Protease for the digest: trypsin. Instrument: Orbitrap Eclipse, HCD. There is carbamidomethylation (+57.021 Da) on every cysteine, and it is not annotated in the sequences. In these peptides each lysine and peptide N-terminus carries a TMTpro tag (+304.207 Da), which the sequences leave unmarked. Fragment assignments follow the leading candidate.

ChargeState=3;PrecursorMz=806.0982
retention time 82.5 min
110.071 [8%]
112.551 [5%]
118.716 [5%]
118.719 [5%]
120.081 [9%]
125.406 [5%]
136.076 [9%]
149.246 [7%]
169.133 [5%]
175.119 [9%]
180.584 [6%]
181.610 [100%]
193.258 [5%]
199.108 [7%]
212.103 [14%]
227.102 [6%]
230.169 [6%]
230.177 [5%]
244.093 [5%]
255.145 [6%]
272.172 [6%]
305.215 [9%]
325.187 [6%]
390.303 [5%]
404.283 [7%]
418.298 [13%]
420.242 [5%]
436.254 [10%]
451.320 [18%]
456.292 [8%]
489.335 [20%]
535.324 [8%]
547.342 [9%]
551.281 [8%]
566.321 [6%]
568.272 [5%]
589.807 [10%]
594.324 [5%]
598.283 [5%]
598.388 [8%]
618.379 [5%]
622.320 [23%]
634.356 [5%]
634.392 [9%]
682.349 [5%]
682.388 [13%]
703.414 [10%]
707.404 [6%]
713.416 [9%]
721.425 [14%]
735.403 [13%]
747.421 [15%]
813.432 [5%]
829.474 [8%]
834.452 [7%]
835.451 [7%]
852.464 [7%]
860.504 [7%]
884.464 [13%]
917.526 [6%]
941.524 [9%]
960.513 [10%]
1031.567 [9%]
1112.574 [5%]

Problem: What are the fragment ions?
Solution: 175.119 y1 +R | 272.172 y2 +P | 456.292 y4 +LA | 682.388 y6 +PE | 813.432 y7 +M | 884.464 y8 +A | 1112.574 y10 +DI | 436.254 b1 +M | 535.324 b2 +V | 634.392 b3 +V | 721.425 b4 +S | 852.464 b5 +M | 255.145 y2-NH3 | 703.414 b4-H2O | 834.452 b5-H2O | 325.187 int. PNL | 568.272 int. PNLQD | 305.215 tag ion | 835.451 b5-H2O isotope

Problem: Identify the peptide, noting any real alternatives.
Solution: MVVSMPNLQDIAMPELAPR (prob. 0.99)

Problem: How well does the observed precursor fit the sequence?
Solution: The calculated m/z comes out at 806.0956, for an error of +3.3 ppm.

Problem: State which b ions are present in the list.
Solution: b1, b2, b3, b4 and b5.